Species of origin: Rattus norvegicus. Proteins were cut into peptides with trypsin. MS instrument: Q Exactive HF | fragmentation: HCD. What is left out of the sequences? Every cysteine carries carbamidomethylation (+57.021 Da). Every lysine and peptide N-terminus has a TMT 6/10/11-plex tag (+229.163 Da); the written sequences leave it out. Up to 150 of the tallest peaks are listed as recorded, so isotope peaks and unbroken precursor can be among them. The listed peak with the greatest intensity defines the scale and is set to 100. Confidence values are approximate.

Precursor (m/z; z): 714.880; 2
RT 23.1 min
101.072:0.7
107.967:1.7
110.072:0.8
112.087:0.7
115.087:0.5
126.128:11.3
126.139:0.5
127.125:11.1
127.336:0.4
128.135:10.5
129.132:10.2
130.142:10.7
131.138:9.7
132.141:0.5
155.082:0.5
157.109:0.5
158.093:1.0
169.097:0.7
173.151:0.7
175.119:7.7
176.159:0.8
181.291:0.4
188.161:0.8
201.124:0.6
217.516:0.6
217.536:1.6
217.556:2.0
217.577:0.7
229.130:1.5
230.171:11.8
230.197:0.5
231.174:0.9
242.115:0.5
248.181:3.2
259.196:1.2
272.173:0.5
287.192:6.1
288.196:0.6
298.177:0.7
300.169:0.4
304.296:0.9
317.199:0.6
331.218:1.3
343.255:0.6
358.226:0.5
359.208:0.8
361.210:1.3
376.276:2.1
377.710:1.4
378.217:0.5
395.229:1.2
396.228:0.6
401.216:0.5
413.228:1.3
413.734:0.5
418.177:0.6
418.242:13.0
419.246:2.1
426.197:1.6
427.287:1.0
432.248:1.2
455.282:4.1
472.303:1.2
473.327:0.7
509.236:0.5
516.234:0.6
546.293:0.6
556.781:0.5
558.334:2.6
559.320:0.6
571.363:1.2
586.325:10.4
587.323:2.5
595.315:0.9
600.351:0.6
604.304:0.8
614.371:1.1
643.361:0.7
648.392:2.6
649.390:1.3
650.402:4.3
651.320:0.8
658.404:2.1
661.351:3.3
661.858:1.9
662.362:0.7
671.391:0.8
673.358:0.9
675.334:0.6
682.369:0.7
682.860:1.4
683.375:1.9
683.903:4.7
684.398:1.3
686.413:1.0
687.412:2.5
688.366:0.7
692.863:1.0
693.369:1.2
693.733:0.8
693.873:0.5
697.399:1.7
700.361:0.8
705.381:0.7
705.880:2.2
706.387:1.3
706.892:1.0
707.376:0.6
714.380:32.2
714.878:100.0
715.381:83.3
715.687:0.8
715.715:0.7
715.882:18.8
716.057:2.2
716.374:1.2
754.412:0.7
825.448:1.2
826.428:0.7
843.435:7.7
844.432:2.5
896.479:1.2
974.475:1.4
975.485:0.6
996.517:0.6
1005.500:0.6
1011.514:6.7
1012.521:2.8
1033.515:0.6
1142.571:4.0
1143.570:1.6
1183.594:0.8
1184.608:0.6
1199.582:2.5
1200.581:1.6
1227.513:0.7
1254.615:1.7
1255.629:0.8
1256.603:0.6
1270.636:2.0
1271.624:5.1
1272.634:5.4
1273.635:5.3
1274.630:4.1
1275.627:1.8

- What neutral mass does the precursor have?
  1427.745 Da; that is (m/z − 1.00728) times 2.

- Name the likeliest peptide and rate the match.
  GPAMPAAADTAAR, 0.99

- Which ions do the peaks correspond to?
  175.119 y1, 317.199 y3, 418.242 y4, 604.304 y6, 675.334 y7, 843.435 y9, 974.475 y10, 1142.571 y12, 287.192 b1, 455.282 b3, 586.325 b4, 683.375 b5, 754.412 b6, 825.448 b7, 896.479 b8, 1011.514 b9, 1183.594 b11, 157.109 y1-18, 158.093 y1-17, 229.130 y2-17, 300.169 y3-17, 401.216 y4-17, 516.234 y5-17, 259.196 a1, 427.287 a3, 705.880 prec-18^2+, 714.878 prec^2+, 169.097 int PA, 426.197 int PAAAD, 112.087 immonium R-17, 230.171 cleaved tag, 126.128 tag reporter, 127.125 tag reporter, 128.135 tag reporter, 129.132 tag reporter, 130.142 tag reporter, 131.138 tag reporter, 132.141 tag reporter 13C, 231.174 cleaved tag 13C, 288.196 b1 13C, 419.246 y4 13C, 706.387 prec-18^2+ 13C, 706.892 prec-18^2+ 13C2, 715.381 prec^2+ 13C, 715.882 prec^2+ 13C2, 844.432 y9 13C, 975.485 y10 13C, 1012.521 b9 13C, 1143.570 y12 13C

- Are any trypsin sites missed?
  No.